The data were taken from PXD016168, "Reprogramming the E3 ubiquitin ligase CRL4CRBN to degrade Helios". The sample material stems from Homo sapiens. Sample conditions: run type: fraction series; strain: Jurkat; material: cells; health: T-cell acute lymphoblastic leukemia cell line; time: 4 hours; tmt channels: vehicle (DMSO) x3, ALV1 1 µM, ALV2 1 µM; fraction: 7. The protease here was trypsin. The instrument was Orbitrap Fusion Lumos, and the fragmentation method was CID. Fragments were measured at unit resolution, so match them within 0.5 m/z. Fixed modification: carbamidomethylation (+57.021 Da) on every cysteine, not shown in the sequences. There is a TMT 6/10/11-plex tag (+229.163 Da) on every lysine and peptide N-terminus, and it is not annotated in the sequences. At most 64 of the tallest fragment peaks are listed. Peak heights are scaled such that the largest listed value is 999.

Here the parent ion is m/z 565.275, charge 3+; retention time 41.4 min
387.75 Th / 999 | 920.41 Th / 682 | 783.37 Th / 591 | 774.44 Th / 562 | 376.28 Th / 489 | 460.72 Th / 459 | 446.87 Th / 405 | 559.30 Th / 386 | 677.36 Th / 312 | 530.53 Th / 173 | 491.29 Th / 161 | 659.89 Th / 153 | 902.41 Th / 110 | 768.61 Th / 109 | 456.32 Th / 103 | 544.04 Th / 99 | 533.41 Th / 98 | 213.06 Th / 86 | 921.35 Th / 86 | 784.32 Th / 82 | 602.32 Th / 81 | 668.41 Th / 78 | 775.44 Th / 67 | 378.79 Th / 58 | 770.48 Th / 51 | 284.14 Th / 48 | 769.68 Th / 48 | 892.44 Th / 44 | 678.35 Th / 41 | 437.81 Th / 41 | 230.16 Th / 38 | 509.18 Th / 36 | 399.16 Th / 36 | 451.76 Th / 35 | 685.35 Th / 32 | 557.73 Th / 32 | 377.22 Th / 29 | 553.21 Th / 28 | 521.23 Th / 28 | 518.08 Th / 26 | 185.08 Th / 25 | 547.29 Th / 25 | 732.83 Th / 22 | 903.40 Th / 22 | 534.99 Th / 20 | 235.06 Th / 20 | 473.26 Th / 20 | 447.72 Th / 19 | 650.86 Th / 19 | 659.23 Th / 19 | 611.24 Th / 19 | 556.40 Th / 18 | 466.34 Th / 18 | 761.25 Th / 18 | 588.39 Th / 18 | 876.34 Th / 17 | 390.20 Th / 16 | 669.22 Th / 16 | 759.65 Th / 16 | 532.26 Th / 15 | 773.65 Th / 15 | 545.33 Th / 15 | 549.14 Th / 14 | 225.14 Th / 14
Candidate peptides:
1) CMFDHPDADK (0.99)
Bonds covered: 7 of 9
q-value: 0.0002
Protein match: Endoribonuclease Dicer (DICER1, Q9UPY3)
Neutral mass: 1692.803 Da
Residues whose order the peaks leave open: C1-M2, D7-A8
Matched peaks:
376.28,y1
377.22,y1 13C
378.79,y5-H2O++
387.75,y5++
451.76,b5-H2O++
456.32,y6++
460.72,b5++
491.29,y2
509.18,b6++
521.23,b2
557.73,b7-H2O++
559.30,prec-H2O+++
602.32,b8++
659.89,b9++
668.41,b3
669.22,b3 13C
677.36,y4
678.35,y4 13C
774.44,y5
775.44,y5 13C
783.37,b4
784.32,b4 13C
902.41,b5-H2O
903.40,b5-H2O 13C
920.41,b5
921.35,b5 13C